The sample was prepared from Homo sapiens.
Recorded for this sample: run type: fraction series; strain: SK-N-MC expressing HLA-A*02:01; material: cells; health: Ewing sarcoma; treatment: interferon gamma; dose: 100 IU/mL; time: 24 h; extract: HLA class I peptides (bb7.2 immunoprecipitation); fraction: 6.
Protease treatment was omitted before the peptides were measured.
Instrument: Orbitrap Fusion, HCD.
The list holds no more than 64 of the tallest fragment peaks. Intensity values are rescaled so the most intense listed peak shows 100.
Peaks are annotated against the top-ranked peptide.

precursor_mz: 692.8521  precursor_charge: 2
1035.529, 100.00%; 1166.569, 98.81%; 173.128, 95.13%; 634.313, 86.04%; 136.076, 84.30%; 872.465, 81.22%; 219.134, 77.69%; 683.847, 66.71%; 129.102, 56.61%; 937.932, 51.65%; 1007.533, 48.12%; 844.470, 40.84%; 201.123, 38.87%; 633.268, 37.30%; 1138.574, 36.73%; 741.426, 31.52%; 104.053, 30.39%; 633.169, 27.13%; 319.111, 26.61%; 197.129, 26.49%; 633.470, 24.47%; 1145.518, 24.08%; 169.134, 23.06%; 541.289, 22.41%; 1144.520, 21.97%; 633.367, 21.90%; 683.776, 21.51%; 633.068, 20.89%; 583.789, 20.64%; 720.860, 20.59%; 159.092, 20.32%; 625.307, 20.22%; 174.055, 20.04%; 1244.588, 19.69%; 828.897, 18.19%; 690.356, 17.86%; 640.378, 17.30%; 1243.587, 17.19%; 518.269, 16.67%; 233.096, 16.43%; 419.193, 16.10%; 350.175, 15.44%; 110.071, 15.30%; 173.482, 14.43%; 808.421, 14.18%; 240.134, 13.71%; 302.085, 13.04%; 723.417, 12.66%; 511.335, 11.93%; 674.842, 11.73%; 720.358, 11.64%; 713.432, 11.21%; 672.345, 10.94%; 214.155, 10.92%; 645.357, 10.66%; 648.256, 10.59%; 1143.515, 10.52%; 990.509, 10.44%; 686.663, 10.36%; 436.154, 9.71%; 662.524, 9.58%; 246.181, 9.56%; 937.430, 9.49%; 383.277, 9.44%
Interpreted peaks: b8+ 1035.529, b9+ 1166.569, b10++ 634.313, immonium Y 136.076, b7+ 872.465, y2+ 219.134, prec-H2O++ 683.847, a8+ 1007.533, a7+ 844.470, y2-H2O+ 201.123, a9+ 1138.574, b6+ 741.426, immonium M 104.053, b9++ 583.789, b10-H2O++ 625.307, b5+ 640.378, b8++ 518.269, internal-TM 233.096, y3+ 350.175, b6-H2O+ 723.417, b4+ 511.335, a6+ 713.432, b3+ 383.277
Top candidate: RLLQETMYMTV, confident
Molecular formula: C60H101N15O18S2 | Mass error: +0.4 ppm | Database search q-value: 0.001 | From protein: G2/mitotic-specific cyclin-B1 (CCNB1, P14635) | Position in protein: 217-227 | Residues whose order the peaks leave open: R1-L3